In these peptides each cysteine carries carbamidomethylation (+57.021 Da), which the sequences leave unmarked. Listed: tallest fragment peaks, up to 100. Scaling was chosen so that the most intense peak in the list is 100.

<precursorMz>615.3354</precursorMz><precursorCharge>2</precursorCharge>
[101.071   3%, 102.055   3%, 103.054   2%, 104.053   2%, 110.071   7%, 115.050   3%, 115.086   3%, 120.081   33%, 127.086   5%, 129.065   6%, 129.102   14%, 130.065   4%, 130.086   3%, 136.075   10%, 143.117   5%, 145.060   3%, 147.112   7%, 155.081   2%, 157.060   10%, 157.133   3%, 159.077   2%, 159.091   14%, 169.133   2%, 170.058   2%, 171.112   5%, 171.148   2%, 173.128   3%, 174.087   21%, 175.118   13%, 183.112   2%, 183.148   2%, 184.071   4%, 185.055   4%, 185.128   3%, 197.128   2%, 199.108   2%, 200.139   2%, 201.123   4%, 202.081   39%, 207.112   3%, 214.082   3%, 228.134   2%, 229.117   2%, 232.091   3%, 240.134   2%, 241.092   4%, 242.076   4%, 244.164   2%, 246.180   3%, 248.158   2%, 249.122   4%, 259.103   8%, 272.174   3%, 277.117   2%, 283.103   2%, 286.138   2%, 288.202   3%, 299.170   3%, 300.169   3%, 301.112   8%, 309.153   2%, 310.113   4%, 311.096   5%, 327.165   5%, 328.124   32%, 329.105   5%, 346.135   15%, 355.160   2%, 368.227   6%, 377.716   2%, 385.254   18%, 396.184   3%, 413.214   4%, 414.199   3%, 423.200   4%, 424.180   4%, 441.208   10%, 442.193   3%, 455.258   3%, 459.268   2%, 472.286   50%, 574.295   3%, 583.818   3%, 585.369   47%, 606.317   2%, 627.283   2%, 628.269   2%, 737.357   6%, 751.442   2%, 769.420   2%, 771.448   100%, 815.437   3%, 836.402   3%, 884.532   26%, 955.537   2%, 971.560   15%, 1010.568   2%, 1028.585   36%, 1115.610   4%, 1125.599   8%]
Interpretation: NSGSIWLSPIR (99%)
Mods: none | Backbone bonds with an ion: 10 of 10 | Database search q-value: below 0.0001 | Observed mass: 1228.656 Da
Peaks accounted for:
y1	175.118
y2	288.202
y3	385.254
y4	472.286
y5	585.369
y6	771.448
y7	884.532
y8	971.560
y9	1028.585
y10	1115.610
b2	202.081
b3	259.103
b4	346.135
y3-NH3	368.227
y4-NH3	455.258
y6-NH3^2+	377.716
y9-H2O	1010.568
b2-H2O	184.071
b2-NH3	185.055
b3-H2O	241.092
b3-NH3	242.076
b4-H2O	328.124
b4-NH3	329.105
b5-H2O	441.208
b5-NH3	442.193
b6-H2O	627.283
b6-NH3	628.269
a2	174.087
internal SG	145.060
internal SI-CO	173.128
internal SI-H2O	183.112
internal SI	201.123
internal SGS-H2O	214.082
internal SGS	232.091
internal IW-CO	272.174
internal IW	300.169
W immonium	159.091

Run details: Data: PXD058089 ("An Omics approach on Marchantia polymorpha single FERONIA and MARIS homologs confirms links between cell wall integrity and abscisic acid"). The sample originates from Marchantia polymorpha. Recorded for this sample: run type: fraction series; material: thallus with rhizoids; pooled conditions: Tak-1, Tak-2, Mpfer-1, Mpmri-1; extract: strong cation exchange fractionation; fraction: SCX fraction 8. Proteins were digested with trypsin. Acquisition details: instrument Q Exactive Plus, fragmentation HCD.